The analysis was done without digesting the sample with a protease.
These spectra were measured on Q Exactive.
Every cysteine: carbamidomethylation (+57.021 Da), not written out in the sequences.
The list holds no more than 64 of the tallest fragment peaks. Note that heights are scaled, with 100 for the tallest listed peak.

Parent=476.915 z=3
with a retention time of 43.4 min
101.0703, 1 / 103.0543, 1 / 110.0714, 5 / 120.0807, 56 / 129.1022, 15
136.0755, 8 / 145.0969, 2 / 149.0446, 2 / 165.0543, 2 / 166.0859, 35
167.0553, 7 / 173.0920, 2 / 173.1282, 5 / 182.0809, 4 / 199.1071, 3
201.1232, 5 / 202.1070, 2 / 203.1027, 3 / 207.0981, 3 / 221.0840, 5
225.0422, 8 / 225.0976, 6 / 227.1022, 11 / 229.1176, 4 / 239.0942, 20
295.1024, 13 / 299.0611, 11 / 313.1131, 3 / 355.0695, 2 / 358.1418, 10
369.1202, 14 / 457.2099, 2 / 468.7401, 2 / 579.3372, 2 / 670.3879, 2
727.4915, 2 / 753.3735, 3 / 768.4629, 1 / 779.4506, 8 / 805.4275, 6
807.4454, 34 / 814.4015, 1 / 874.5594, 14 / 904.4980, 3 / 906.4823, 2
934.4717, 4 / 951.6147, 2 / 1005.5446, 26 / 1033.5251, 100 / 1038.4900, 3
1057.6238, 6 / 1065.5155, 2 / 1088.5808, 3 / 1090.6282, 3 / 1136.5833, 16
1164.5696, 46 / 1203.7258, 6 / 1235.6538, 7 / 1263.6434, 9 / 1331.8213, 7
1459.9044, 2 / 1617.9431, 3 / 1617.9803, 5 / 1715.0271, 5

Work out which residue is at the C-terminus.
Phenylalanine, F.

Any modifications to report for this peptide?
None to report.

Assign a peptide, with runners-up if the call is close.
VEALRTHPEMVF, probability 0.99

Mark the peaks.
110.0714 [Imm-H], 120.0807 [Imm-F], 166.0859 [y1], 199.1071 [internal PE-CO], 201.1232 [a2], 227.1022 [internal PE], 229.1176 [b2], 358.1418 [internal PEM], 457.2099 [internal PEMV], 670.3879 [b6], 779.4506 [a7], 807.4454 [b7], 904.4980 [b8], 1136.5833 [a10], 1164.5696 [b10], 1235.6538 [a11], 1263.6434 [b11]

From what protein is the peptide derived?
Potassium-transporting ATPase alpha chain 1 (Atp4a, Q64436), residues 689 to 700.

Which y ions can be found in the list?
y1.

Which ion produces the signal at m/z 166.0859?
The peak at m/z 166.0859 comes from y1, that is, the last residue (F), charge 1+.